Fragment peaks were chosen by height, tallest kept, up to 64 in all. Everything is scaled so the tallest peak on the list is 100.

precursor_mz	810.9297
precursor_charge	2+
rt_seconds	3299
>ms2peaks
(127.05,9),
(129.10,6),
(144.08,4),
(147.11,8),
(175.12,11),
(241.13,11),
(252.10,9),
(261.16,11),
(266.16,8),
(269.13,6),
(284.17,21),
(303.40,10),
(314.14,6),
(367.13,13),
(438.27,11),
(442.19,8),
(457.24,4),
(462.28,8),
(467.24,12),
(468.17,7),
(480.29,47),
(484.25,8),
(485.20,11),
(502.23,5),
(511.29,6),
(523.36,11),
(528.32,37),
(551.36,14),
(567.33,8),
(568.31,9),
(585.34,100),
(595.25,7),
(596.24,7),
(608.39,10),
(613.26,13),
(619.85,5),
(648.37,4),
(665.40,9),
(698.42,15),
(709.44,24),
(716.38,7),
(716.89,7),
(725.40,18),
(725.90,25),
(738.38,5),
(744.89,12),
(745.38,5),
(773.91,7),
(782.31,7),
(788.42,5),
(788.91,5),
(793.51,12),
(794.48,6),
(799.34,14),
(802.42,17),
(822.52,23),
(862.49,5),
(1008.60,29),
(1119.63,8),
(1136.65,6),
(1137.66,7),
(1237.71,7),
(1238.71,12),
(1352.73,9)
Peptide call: [Carbamidomethyl]-NPDTQWITKPVHK
How sure: 0.80
Not ruled out: another sequence or form, probability 0.20
Observed mass: 1619.845 Da
Peaks accounted for: 129.10 (y1-H2O+) | 144.08 (a1+) | 147.11 (y1+) | 241.13 (a2+) | 252.10 (b2-NH3+) | 266.16 (y2-H2O+) | 269.13 (b2+) | 284.17 (y2+) | 314.14 (internal PDT) | 367.13 (b3-NH3+) | 442.19 (internal PDTQ) | 462.28 (y4-H2O+) | 468.17 (b4-NH3+) | 480.29 (y4+) | 485.20 (b4+) | 595.25 (b5-H2O+) | 596.24 (b5-NH3+) | 608.39 (y5+) | 613.26 (b5+) | 709.44 (y6+) | 716.38 (y12-H2O++) | 716.89 (y12-NH3++) | 725.40 (y12++) | 725.90 (y12++ 13C) | 782.31 (b6-NH3+) | 799.34 (b6+) | 802.42 (precursor-NH3++) | 822.52 (y7+) | 1008.60 (y8+) | 1119.63 (y9-NH3+) | 1136.65 (y9+) | 1137.66 (y9+ 13C) | 1237.71 (y10+) | 1352.73 (y11+)

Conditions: The biological source of the sample is Homo sapiens. Sample details: material: anti-Flag immunoprecipitate from whole-cell lysate; extract: Flag affinity pull-down, SDS-PAGE gel bands. The enzyme used for digestion was trypsin. The instrument was Q Exactive HF, and the fragmentation method was HCD.